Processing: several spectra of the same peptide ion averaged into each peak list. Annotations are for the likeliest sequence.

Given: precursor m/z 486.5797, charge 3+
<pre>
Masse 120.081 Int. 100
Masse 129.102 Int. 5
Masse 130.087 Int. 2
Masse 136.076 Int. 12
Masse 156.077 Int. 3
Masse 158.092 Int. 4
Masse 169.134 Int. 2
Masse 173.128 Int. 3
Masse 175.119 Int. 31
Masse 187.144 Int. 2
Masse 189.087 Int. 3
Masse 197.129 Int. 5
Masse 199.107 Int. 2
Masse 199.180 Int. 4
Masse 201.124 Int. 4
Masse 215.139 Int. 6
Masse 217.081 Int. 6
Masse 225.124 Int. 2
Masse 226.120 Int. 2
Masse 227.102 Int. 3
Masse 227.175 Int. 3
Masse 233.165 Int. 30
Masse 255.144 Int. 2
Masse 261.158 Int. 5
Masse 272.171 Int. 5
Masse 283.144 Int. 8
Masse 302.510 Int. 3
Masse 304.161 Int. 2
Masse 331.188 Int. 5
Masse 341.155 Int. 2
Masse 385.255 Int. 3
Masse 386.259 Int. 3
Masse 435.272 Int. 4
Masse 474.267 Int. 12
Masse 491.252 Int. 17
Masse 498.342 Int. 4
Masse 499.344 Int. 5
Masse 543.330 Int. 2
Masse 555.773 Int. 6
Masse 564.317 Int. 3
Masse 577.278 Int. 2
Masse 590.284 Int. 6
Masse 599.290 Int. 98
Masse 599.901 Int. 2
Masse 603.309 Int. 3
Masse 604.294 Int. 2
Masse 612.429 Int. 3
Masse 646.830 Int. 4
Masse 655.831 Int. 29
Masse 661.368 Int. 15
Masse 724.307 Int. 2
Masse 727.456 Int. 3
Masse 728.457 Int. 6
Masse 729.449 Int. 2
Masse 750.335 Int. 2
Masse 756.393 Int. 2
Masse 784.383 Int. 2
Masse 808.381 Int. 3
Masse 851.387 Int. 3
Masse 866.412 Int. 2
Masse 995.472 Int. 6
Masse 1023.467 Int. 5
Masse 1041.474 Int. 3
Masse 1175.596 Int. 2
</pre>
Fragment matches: 120.081 -> F immonium, 158.092 -> y1-NH3, 173.128 -> internal LS-CO, 175.119 -> y1, 187.144 -> internal LT-CO, 189.087 -> internal SE-CO, 197.129 -> internal LT-H2O, 201.124 -> internal LS, 215.139 -> internal LT, 217.081 -> internal SE, 233.165 -> a2, 261.158 -> b2, 304.161 -> y2, 474.267 -> y4, 491.252 -> y9++, 555.773 -> y10++, 590.284 -> y11-H2O++, 599.290 -> y11++, 646.830 -> y12-H2O++, 655.831 -> y12++, 750.335 -> y7-NH3, 851.387 -> y8-NH3, 1023.467 -> b10-H2O
Candidate: FLSELTAAEGLER + a sodium ion in place of a proton (+21.982 Da) (site open), confident, 99%
Source protein: 2-oxoglutarate dehydrogenase E1 component (sucA, P0AFG3); Organism: Escherichia coli

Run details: The material is from Escherichia coli. MS/MS fragmentation: HCD.